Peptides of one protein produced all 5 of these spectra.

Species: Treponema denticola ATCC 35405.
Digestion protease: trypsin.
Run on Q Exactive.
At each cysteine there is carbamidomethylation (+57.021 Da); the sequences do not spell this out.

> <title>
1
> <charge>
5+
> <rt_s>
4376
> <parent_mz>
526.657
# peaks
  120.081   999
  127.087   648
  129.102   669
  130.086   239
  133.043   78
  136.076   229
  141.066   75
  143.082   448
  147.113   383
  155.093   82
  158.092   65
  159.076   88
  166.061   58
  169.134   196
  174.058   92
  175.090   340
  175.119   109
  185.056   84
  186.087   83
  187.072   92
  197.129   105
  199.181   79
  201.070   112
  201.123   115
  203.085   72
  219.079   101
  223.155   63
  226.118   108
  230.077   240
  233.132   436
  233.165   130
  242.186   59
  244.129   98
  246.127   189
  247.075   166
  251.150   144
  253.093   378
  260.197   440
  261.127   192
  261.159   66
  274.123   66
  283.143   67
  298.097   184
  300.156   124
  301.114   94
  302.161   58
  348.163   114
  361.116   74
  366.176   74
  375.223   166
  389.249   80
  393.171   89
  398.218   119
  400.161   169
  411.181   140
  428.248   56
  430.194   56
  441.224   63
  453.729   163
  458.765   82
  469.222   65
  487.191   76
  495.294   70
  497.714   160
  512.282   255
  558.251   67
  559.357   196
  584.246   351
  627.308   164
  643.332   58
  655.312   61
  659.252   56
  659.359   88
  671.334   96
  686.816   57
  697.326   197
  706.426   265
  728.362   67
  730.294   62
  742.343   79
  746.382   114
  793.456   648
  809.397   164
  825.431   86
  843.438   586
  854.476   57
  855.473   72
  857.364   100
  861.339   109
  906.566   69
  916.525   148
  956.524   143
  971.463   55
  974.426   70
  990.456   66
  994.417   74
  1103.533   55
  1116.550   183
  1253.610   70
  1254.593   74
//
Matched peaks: y1 +K (147.113) | y2 +L (260.197) | y3 +D (375.223) | y4 +H (512.282) | y6 +SF (746.382) | y7 +P (843.438) | y8 +L (956.524) | y9 +C (1116.550) | y10 +H (1253.610) | y10²⁺ (627.308) | b2 +AA (143.082) | b3 +M (274.123) | y1-H2O (129.102) | y1-NH3 (130.086) | y2-H2O (242.186) | y7-H2O (825.431) | a3 (246.127) | internal DAI (300.156) | internal DNA (301.114) | internal MDN (361.116) | internal HDL (366.176) | internal FLH (398.218) | internal FHD (400.161) | internal LHC (411.181) | internal KDAI (428.248) | internal ADKD (430.194) | internal PSFH (469.222) | internal SFHD (487.191) | internal FLHC (558.251) | internal PSFHD (584.246) | internal PSFHDL (697.326) | imm. F (120.081) | imm. C(cam) (133.043)
Peptide: AAMDNADKDAIFLHCLPSFHDLK 99%

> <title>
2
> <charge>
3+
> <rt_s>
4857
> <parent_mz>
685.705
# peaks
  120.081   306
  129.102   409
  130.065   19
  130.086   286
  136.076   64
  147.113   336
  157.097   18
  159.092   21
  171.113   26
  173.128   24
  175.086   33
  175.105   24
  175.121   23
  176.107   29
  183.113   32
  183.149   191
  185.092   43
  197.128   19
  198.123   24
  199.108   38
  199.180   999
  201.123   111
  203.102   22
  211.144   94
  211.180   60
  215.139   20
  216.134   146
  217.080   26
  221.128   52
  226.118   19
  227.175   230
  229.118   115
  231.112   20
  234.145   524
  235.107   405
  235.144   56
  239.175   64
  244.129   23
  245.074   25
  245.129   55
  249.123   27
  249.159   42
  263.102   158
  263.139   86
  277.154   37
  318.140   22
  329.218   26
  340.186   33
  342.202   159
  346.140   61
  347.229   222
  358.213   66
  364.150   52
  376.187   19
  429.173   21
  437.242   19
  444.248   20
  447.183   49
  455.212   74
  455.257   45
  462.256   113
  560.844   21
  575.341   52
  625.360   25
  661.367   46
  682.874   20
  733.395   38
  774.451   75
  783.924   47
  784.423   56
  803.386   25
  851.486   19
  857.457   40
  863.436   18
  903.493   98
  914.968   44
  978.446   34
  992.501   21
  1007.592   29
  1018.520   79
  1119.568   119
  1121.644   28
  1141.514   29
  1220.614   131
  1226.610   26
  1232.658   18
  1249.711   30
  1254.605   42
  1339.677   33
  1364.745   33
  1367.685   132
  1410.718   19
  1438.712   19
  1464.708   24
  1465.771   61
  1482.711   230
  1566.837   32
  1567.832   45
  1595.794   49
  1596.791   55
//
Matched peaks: y1 +K (147.113) | y2 +S (234.145) | y3 +L (347.229) | y4 +D (462.256) | y5 +L (575.341) | y7 +YL (851.486) | y8 +R (1007.592) | y9²⁺ +I (560.844) | y10 +E (1249.711) | y10²⁺ (625.360) | y11 +D (1364.745) | y11²⁺ (682.874) | y12²⁺ +T (733.395) | y13 +T (1566.837) | y13²⁺ (783.924) | y14²⁺ +F (857.457) | y15²⁺ +D (914.968) | b2 +LL (227.175) | b3 +D (342.202) | b11 (1367.685) | y1-H2O (129.102) | y1-NH3 (130.086) | y2-H2O (216.134) | y3-H2O (329.218) | y4-H2O (444.248) | a2 (199.180) | internal LS-CO (173.128) | internal LS-H2O (183.113) | internal TT-H2O (185.092) | internal LS (201.123) | internal TT (203.102) | internal TD (217.080) | internal FT-CO (221.128) | internal LD (229.118) | internal FT-H2O (231.112) | internal DF-CO (235.107) | internal DE (245.074) | internal FT (249.123) | internal YL-CO (249.159) | internal DF (263.102) | internal YL (277.154) | internal DFT-H2O (346.140) | internal DFT (364.150) | internal LDF (376.187) | imm. F (120.081) | imm. Y (136.076) | y13²⁺ iso1 (784.423) | y13 iso1 (1567.832)
Peptide: LLDFTTDEIRYLLDLSK 99%

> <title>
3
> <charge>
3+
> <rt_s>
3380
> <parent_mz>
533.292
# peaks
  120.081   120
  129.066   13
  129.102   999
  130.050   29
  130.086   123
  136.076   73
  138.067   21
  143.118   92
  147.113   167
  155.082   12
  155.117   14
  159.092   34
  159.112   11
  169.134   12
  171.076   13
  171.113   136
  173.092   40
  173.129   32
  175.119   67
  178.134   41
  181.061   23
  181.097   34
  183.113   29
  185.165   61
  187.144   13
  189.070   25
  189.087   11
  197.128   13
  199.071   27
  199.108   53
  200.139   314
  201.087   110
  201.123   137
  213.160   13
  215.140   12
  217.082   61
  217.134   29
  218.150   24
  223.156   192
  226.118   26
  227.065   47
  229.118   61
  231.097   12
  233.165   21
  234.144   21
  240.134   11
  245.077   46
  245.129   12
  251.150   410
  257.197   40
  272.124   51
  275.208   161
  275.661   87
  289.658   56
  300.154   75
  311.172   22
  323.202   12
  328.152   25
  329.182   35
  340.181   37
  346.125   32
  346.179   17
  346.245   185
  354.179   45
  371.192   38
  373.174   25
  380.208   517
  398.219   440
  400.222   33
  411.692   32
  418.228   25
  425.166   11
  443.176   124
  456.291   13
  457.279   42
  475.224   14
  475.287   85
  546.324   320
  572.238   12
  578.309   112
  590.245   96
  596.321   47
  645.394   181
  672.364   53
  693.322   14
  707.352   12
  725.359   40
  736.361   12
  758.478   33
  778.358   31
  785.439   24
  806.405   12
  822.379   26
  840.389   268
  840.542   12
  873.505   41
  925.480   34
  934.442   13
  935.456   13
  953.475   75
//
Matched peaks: y1 +K (147.113) | y2 +K (275.208) | y3 +A (346.245) | y4 +E (475.287) | y5 +A (546.324) | y6 +V (645.394) | y6²⁺ (323.202) | y7 +L (758.478) | y8 +D (873.505) | b2 +HL (251.150) | b3 +F (398.219) | b5 +PT (596.321) | b6 +E (725.359) | b7 +D (840.389) | b8 +L (953.475) | y1-H2O (129.102) | y1-NH3 (130.086) | y2-H2O (257.197) | y4-H2O (457.279) | b3-H2O (380.208) | b5-H2O (578.309) | b5-H2O²⁺ (289.658) | b6-H2O (707.352) | b6-H2O²⁺ (354.179) | b7-H2O (822.379) | b7-H2O²⁺ (411.692) | b8-H2O (935.456) | a2 (223.156) | a8 (925.480) | internal VA-CO (143.118) | internal VA (171.113) | internal AE-CO (173.092) | internal PT-H2O (181.097) | internal LV-CO (185.165) | internal PT (199.108) | internal AK (200.139) | internal AE (201.087) | internal DL-CO (201.123) | internal LV (213.160) | internal ED-CO (217.082) | internal FP-CO (217.134) | internal ED-H2O (227.065) | internal DL (229.118) | internal TE (231.097) | internal ED (245.077) | internal FP (245.129) | internal AEA (272.124) | internal VAE (300.154) | internal EAK-H2O (311.172) | internal PTE (328.152) | internal EAK (329.182) | internal TED (346.125) | internal FPT (346.179) | internal VAEA (371.192) | internal AEAK (400.222) | internal PTED (443.176) | imm. F (120.081)
Peptide: HLFPTEDLVAEAKK 99%

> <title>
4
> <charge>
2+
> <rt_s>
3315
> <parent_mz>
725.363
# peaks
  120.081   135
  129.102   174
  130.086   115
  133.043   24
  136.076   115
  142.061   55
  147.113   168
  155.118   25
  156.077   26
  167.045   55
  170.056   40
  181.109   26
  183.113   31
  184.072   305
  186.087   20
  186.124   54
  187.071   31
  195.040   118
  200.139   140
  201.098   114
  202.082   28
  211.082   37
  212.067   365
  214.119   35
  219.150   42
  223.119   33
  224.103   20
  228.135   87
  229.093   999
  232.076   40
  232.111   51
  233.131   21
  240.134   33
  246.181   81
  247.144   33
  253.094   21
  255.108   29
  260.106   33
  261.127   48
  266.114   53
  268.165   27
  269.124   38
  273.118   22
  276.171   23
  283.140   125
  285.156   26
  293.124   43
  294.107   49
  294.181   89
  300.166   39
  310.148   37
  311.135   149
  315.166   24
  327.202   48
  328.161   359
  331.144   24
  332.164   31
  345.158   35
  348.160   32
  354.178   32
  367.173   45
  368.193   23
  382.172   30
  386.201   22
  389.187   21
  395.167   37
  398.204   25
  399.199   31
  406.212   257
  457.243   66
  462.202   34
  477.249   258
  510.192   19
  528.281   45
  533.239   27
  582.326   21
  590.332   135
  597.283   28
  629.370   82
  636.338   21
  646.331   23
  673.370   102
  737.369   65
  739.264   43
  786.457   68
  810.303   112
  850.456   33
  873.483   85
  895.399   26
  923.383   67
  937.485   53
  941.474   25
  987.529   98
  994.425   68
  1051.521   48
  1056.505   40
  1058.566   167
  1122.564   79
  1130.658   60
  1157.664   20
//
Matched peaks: y1 +K (147.113) | y2 +V (246.181) | y3 +C (406.212) | y4 +A (477.249) | y5 +I (590.332) | y6 +M(+15.99) (737.369) | y7 +L (850.456) | y8 +S (937.485) | y9 +N (1051.521) | y10 +A (1122.564) | b2 +NN (229.093) | b3 +V (328.161) | b4 +A (399.199) | y1-H2O (129.102) | y1-NH3 (130.086) | y3-NH3 (389.187) | y6-CH4SO (673.370) | y7-CH4SO (786.457) | y8-CH4SO (873.483) | y9-CH4SO (987.529) | y10-CH4SO (1058.566) | b2-H2O (211.082) | b2-NH3 (212.067) | b3-H2O (310.148) | b3-NH3 (311.135) | b4-NH3 (382.172) | a2 (201.098) | a3 (300.166) | internal NS-H2O (184.072) | internal AN (186.087) | internal NV-CO (186.124) | internal NS (202.082) | internal NV (214.119) | internal AC (232.076) | internal CV-CO (232.111) | internal LM(+15.99)-CO (233.131) | internal ANS-H2O (255.108) | internal CV (260.106) | internal LM(+15.99) (261.127) | internal ANS (273.118) | internal NVA (285.156) | internal NSL (315.166) | internal ACV (331.144) | internal M(+15.99)IA (332.164) | internal IAC (345.158) | internal SLM(+15.99) (348.160) | internal ANSL (386.201) | internal NSLM(+15.99) (462.202) | imm. C(cam) (133.043)
Peptide: NNVANSLM(+15.99)IACVK 99%

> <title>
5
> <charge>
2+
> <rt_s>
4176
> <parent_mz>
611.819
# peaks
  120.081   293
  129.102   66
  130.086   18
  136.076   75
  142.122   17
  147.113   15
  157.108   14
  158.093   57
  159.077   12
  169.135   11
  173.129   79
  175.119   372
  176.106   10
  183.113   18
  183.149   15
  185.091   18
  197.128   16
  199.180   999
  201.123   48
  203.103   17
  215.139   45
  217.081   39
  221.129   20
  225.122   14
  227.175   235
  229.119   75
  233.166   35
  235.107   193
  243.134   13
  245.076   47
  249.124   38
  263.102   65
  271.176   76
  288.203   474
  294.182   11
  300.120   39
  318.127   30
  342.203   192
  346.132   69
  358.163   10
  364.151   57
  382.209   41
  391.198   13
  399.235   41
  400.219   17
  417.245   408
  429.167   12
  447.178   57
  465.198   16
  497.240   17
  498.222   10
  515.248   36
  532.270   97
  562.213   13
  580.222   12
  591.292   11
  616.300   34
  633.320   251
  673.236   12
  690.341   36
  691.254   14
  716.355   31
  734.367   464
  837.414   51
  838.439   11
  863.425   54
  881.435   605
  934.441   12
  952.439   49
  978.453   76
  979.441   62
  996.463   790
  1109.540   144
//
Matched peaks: y1 +R (175.119) | y2 +I (288.203) | y3 +E (417.245) | y4 +D (532.270) | y5 +T (633.320) | y6 +T (734.367) | y7 +F (881.435) | y8 +D (996.463) | y9 +L (1109.540) | b2 +LL (227.175) | b3 +D (342.203) | y1-H2O (157.108) | y1-NH3 (158.093) | y2-NH3 (271.176) | y3-H2O (399.235) | y3-NH3 (400.219) | y4-NH3 (515.248) | y6-H2O (716.355) | y7-H2O (863.425) | y8-H2O (978.453) | y8-NH3 (979.441) | a2 (199.180) | internal TT-H2O (185.091) | internal LD-CO (201.123) | internal TT (203.103) | internal EI-CO (215.139) | internal TD (217.081) | internal FT-CO (221.129) | internal EI-H2O (225.122) | internal LD (229.119) | internal DF-CO (235.107) | internal EI (243.134) | internal DE (245.076) | internal FT (249.124) | internal DF (263.102) | internal TTD-H2O (300.120) | internal TTD (318.127) | internal DEI (358.163) | internal DFT (364.151) | internal DFTT (465.198) | imm. F (120.081)
Peptide: LLDFTTDEIR 99%

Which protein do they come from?
Ornithine carbamoyltransferase, catabolic (arcB, Q73P70).

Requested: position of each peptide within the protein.
LLDFTTDEIR (21-30), LLDFTTDEIRYLLDLSK (21-37), NNVANSLMIACVK (174-186), HLFPTEDLVAEAKK (198-211), AAMDNADKDAIFLHCLPSFHDLK (266-288).

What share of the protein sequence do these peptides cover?
Coverage = 67/338 residues = 20%.